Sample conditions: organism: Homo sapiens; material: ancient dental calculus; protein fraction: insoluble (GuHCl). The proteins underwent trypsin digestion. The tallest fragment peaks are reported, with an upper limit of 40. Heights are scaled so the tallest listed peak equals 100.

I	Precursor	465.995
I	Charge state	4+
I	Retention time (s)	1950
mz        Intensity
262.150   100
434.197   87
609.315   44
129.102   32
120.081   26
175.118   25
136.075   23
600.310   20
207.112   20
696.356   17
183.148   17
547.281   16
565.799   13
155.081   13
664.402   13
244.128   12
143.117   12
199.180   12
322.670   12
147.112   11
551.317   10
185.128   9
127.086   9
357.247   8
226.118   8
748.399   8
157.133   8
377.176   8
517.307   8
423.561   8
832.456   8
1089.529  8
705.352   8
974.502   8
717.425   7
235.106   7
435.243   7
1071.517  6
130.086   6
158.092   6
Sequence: KN[Deamidated]AGILRDFGGSPIGN[Deamidated]SR (0.95)
Theoretical neutral mass: 1859.9490 Da; Explained intensity: 57%; Measured neutral mass: 1859.951 Da
Peak assignments: 120.081 -> F immonium | 158.092 -> y1-NH3 | 175.118 -> y1 | 226.118 -> b2-H2O | 244.128 -> b2 | 262.150 -> y2 | 322.670 -> y6++ | 377.176 -> y3 | 434.197 -> y4 | 435.243 -> b8++ | 547.281 -> y5 | 565.799 -> b11++ | 600.310 -> b12-H2O++ | 609.315 -> b12++